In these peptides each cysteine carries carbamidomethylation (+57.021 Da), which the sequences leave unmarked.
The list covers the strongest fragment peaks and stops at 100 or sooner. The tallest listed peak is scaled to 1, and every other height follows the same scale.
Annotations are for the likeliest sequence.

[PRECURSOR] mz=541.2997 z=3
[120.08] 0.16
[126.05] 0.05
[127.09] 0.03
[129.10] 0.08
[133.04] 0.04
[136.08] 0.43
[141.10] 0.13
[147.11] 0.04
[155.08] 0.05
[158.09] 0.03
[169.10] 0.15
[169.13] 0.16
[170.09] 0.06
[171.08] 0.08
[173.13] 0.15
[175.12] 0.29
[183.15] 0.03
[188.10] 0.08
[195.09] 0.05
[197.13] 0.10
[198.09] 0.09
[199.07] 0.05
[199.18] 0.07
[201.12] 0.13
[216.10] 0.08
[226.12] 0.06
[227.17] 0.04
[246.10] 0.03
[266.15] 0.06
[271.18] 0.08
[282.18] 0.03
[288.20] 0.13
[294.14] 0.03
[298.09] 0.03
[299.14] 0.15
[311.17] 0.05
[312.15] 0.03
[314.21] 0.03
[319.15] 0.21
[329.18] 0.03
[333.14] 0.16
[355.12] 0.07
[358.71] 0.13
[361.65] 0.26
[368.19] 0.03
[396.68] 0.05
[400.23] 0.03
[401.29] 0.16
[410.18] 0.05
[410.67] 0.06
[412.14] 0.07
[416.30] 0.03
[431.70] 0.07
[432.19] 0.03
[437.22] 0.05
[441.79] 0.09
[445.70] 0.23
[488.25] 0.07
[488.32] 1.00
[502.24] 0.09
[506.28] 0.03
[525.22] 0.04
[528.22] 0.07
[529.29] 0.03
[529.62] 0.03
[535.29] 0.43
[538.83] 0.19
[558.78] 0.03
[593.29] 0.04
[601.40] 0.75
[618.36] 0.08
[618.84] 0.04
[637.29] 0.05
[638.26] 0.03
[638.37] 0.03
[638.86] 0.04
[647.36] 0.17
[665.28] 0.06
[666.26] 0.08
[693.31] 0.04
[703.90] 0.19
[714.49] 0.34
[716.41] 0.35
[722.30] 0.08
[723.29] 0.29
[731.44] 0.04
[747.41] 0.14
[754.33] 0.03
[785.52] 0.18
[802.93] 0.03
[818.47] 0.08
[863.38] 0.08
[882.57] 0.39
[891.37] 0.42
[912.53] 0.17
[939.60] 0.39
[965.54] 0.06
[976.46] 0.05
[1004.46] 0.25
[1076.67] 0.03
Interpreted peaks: int. GP-CO at 127.09 | immonium C(cam) at 133.04 | int. PA-CO at 141.10 | int. GP at 155.08 | y1-NH3 at 158.09 | int. PA at 169.10 | int. SL-CO at 173.13 | y1 at 175.12 | a2 at 188.10 | int. HG at 195.09 | b2-H2O at 198.09 | b2-NH3 at 199.07 | int. LL-CO at 199.18 | int. SL at 201.12 | b2 at 216.10 | int. GPA at 226.12 | int. LL at 227.17 | y2-NH3 at 271.18 | int. PAL at 282.18 | y2 at 288.20 | int. CH at 298.09 | b3-H2O at 311.17 | int. LLS at 314.21 | b3 at 329.18 | b6-H2O 2+ at 333.14 | int. GCH at 355.12 | b7-H2O 2+ at 361.65 | b4-H2O at 368.19 | y3 at 401.29 | b8-H2O 2+ at 410.18 | b8-NH3 2+ at 410.67 | int. GCHG at 412.14 | y8 2+ at 441.79 | b9-H2O 2+ at 445.70 | y4 at 488.32 | b10-H2O 2+ at 502.24 | b5-H2O at 528.22 | precursor-H2O 3+ at 535.29 | y10 2+ at 538.83 | b11-H2O 2+ at 558.78 | y5 at 601.40 | y11 2+ at 618.84 | y12 2+ at 647.36 | b6-H2O at 665.28 | b6-NH3 at 666.26 | y13 2+ at 703.90 | y6 at 714.49 | b7-H2O at 722.30 | b7-NH3 at 723.29 | y14 2+ at 747.41 | y7 at 785.52 | y8 at 882.57 | b9-NH3 at 891.37 | y9 at 939.60 | b10-NH3 at 1004.46
Plausible peptides:
* QSLGCHGPALLSLLR 99%
Modified residues: only the fixed ones
Mass error: +0.2 ppm
Share of listed intensity explained: 71%
Cleavages seen: 14 of 14
Order not shown by the fragments: none

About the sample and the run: This one is from Mus musculus. The sample: strain: E14TG2a embryonic stem cells; material: nuclear extract; genotype: control (no tagged E2F6); treatment: anti-HA immunoprecipitation. Instrument | Q Exactive Plus.